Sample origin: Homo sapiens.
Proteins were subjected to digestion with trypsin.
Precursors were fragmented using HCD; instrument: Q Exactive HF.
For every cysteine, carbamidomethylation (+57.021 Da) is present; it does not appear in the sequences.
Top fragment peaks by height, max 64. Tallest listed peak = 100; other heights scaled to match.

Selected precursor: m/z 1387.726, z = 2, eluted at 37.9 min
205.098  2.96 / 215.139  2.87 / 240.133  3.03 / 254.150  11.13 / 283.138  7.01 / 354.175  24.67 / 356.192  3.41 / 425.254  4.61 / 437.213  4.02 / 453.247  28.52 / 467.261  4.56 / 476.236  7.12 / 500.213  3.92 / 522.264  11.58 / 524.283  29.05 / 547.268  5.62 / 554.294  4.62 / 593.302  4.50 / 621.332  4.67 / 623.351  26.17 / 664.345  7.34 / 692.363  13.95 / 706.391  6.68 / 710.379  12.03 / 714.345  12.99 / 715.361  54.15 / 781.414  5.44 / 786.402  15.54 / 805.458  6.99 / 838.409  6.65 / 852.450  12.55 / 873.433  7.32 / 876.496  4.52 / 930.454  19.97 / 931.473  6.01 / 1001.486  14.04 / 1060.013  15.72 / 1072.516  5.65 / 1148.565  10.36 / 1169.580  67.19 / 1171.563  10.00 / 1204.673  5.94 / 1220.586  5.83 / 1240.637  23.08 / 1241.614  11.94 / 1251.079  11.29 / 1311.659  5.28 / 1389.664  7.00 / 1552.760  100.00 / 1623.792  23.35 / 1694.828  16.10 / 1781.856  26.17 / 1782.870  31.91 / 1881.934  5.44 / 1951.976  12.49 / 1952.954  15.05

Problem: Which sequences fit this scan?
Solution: LASVPAGGAVAVSAAPGSAAPAAGSAPAAAEEK
Confidence: very high, 99%
Lower-ranked matches: n/a

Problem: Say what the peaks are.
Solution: [(1552.76, "y18"), (1169.58, "y13"), (715.36, "y7"), (1782.87, "y21 isotope"), (453.25, "int(PAGGAV)"), (1781.86, "y21"), (354.18, "int(PAGGA)"), (1623.79, "y19"), (1240.64, "y14"), (930.45, "y10"), (1694.83, "y20"), (786.40, "y8"), (1001.49, "y11"), (1951.98, "y23"), (254.15, "b3-H2O"), (873.43, "y9"), (476.24, "y4"), (283.14, "int(PAGG)"), (805.46, "b10-H2O"), (706.39, "b9-H2O"), (1204.67, "b15-H2O"), (1072.52, "y12"), (547.27, "y5"), (1311.66, "y15"), (876.50, "b11-H2O"), (240.13, "int(AAP)")]